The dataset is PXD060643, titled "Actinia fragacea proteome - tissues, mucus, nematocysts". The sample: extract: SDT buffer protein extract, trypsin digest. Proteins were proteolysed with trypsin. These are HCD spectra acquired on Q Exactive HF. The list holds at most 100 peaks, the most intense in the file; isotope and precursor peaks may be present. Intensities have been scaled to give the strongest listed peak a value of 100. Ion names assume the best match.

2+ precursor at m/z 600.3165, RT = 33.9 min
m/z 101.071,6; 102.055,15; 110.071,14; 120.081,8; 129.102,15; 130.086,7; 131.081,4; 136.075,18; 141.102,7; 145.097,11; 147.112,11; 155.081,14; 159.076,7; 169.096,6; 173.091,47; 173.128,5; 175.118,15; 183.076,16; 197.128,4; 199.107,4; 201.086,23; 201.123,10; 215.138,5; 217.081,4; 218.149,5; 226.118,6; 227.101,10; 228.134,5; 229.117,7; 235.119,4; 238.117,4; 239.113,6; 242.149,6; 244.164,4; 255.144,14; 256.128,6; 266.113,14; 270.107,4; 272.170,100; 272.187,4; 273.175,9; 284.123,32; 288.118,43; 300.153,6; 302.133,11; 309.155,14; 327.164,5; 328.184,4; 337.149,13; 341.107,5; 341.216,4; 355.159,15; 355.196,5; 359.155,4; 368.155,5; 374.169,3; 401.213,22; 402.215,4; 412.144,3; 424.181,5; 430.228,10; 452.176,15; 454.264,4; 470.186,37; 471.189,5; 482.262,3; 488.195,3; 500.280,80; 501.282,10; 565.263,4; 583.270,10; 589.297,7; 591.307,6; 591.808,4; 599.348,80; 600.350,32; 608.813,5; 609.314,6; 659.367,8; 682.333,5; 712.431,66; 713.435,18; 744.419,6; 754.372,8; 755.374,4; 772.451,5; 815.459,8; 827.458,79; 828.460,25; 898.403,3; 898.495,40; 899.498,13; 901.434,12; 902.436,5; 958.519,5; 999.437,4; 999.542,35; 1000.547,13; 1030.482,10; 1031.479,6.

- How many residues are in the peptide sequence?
  11 residues.

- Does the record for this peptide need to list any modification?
  None.

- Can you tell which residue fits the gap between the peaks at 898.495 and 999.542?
  It works out to 101.047, which fits threonine (T) (residue mass 101.048).

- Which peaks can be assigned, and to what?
  - 175.118: y1 +R
- 272.170: y2 +P
- 401.213: y3 +E
- 500.280: y4 +V
- 712.431: y6 +LV
- 827.458: y7 +D
- 898.495: y8 +A
- 999.542: y9 +T
- 201.086: b2 +EA
- 302.133: b3 +T
- 488.195: b5 +AD
- 255.144: y2-NH3
- 183.076: b2-H2O
- 284.123: b3-H2O
- 355.159: b4-H2O
- 470.186: b5-H2O
- 583.270: b6-H2O
- 682.333: b7-H2O
- 102.055: a1
- 173.091: a2
- 591.307: precursor-H2O²⁺
- 199.107: internal-EP-CO
- 201.123: internal-DL-CO
- 227.101: internal-EP
- 229.117: internal-DL
- 270.107: internal-TAD-H2O
- 288.118: internal-TAD
- 300.153: internal-ADL
- 328.184: internal-DLV
- 359.155: internal-ATAD
- 273.175: y2 13C
- 402.215: y3 13C
- 471.189: b5-H2O 13C
- 501.282: y4 13C
- 591.808: precursor-H2O²⁺ 13C
- 713.435: y6 13C
- 828.460: y7 13C
- 899.498: y8 13C
- 1000.547: y9 13C

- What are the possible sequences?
  EATADLVVEPR - 99%

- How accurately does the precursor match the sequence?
  Using the theoretical m/z of 600.3170, one obtains an error of -0.8 ppm.

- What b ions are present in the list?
  b2, b3 and b5.

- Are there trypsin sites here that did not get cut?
  No missed sites.

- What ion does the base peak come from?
  Assignment for m/z 272.170: y2, i.e. the last 2 residues (PR), charge 1+.